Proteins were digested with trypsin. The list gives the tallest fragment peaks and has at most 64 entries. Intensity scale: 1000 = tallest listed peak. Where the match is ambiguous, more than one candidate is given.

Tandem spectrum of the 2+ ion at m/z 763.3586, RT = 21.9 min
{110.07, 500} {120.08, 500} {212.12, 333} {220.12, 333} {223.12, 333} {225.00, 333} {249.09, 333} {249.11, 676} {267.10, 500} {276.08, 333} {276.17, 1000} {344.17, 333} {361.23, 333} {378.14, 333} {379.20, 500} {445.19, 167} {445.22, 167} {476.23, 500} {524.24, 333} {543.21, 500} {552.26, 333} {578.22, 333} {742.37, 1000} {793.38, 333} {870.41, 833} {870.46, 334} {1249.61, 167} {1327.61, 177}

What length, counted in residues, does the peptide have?
Residues: 12.

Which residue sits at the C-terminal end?
The residue is arginine (R).

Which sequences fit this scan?
FEEHLQHEAETR, probability 99%

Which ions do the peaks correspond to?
{"y2": 276.17, "y4": 476.23, "y6": 742.37, "y7": 870.41, "y10": 1249.61, "b4": 543.21, "b9-H2O²⁺": 552.26, "imm H": 110.07, "imm F": 120.08}

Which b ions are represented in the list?
b4.

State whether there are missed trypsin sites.
Missed sites: 0.

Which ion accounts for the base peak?
The ion at m/z 742.37 is y6, corresponding to the last 6 residues (HEAETR), charge 1+.

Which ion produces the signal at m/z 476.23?
m/z 476.23 = y4; the last 4 residues (AETR), charge 1+.